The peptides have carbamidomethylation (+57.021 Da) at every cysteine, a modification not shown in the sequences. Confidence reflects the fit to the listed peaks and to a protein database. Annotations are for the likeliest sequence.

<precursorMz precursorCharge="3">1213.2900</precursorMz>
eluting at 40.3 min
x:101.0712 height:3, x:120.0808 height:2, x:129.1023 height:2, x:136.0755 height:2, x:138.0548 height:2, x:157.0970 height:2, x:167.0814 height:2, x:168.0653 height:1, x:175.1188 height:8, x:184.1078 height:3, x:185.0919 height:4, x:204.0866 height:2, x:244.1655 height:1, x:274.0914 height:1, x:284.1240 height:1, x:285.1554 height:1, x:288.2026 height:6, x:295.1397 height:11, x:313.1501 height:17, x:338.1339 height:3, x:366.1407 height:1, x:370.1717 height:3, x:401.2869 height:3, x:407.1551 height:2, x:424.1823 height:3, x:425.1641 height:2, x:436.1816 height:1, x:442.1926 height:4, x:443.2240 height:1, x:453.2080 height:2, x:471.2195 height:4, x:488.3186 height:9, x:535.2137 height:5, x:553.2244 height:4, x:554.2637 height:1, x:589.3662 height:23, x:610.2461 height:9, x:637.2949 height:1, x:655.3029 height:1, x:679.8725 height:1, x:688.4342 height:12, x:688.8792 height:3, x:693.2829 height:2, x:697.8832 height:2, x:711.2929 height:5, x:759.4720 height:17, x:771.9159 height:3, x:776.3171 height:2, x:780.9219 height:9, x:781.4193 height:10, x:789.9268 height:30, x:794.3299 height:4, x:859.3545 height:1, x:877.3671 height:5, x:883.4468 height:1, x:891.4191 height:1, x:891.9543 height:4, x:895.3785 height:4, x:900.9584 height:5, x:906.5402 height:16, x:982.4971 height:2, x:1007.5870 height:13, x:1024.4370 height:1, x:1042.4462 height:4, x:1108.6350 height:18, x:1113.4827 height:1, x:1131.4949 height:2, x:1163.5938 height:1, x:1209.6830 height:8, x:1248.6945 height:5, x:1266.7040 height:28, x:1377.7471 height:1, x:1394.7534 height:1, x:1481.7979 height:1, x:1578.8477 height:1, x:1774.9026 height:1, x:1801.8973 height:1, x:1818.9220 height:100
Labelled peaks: {"y1": 175.1188, "y2": 288.2026, "y3": 401.2869, "y4": 488.3186, "y5": 589.3662, "y6": 688.4342, "y7": 759.4720, "y8": 906.5402, "y9": 1007.5870, "y10": 1108.6350, "y11": 1209.6830, "y12": 1266.7040, "y13": 1394.7534, "y13(2+)": 697.8832, "y14": 1481.7979, "y15": 1578.8477, "y15(2+)": 789.9268, "y12-18": 1248.6945, "y13-17": 1377.7471, "y13-18(2+)": 688.8792, "y15-18(2+)": 780.9219, "y15-17(2+)": 781.4193, "y17-18": 1818.9220, "int PS-28": 157.0970, "int PS-18": 167.0814, "int PS": 185.0919, "int PSQ-18": 295.1397, "int PSQ": 313.1501, "int PSQG": 370.1717, "int EPSQ": 442.1926, "int PSQGT": 471.2195, "imm. Q": 101.0712, "imm. F": 120.0808, "imm. Y": 136.0755}
Best match: [Carbamyl]-QELPREKYLTWASRQ[Deamidated]EPSQGTTTFAVTSILR, leaning or [Carbamyl]-QELPREKYLTWASRQEPSQGTTTFAVTSILR at M+1, doubtful or [Carbamyl]-Q[Deamidated]ELPREKYLTWASRQEPSQGTTTFAVTSILR, doubtful
Protein: Immunoglobulin heavy constant alpha 1 (IGHA1, P01876)
Protein positions: 269-299
Organism: Homo sapiens

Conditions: Species of origin: Homo sapiens. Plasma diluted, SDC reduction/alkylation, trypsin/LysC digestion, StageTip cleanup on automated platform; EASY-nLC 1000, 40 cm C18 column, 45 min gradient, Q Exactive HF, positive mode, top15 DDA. Sample details: material: blood plasma; clinical group: obesity; extract: undepleted plasma digest. Which fragmentation method? HCD.